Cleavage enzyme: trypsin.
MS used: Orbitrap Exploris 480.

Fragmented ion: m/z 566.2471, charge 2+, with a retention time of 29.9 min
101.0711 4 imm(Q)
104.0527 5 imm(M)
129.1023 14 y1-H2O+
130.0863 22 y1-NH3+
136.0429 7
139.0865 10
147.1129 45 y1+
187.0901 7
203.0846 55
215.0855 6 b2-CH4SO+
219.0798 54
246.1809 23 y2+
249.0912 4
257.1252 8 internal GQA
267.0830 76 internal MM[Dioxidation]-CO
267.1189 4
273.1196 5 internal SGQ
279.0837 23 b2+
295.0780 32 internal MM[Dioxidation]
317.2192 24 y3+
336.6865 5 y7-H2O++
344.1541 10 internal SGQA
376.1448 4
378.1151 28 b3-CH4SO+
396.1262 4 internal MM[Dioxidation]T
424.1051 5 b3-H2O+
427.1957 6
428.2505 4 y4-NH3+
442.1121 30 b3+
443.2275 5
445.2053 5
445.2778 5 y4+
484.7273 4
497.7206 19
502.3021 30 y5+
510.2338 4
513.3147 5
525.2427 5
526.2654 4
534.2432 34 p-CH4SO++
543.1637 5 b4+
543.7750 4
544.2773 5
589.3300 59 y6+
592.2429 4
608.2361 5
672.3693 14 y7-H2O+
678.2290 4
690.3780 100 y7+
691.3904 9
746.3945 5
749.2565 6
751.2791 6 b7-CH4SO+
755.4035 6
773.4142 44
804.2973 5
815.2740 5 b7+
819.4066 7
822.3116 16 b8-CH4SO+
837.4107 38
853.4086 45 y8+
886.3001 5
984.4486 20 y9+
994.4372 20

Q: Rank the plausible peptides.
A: M[Oxidation]MM[Dioxidation]TSGQAVK
Estimated probability: 85%
Other possibilities: other, probability 15%

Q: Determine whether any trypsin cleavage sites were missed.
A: Zero.

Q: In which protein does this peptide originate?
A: ADP,ATP carrier protein 2 (PET9, P18239), residues 255 to 264 (shared; other genes: 1).

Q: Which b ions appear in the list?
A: b2, b3, b4 and b7.

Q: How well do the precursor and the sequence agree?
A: With a calculated m/z of 566.2458, the error comes to +2.3 ppm.